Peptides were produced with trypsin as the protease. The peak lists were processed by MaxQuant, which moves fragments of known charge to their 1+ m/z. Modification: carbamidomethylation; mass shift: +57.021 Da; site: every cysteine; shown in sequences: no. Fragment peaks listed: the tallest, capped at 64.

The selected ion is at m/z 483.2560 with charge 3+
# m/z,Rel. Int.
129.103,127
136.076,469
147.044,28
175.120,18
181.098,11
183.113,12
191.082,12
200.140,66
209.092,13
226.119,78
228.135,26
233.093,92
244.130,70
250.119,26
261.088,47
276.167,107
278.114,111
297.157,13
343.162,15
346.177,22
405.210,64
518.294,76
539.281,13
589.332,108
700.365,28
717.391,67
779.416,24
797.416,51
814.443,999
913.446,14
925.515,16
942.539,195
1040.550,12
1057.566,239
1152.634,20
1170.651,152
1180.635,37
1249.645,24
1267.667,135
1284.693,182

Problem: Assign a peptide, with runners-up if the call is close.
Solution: YNIDKPQALETR
Reliability: 99%

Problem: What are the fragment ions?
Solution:
Y immonium	136.076
y1	175.120
int(NI-CO)	200.140
int(PQ)	226.119
int(NI)	228.135
int(DK)	244.130
a2	250.119
b2-NH3	261.088
y2	276.167
b2	278.114
int(PQA)	297.157
int(NID)	343.162
y3	405.210
y4	518.294
int(PQALE)	539.281
y5	589.332
y6-NH3	700.365
y6	717.391
y7-NH3	797.416
y7	814.443
b8-NH3	913.446
y8-NH3	925.515
y8	942.539
y9	1057.566
y10-H2O	1152.634
y10	1170.651
y11-NH3	1267.667
y11	1284.693

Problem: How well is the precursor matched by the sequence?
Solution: Calculated m/z 483.2562 implies an error of -0.4 ppm.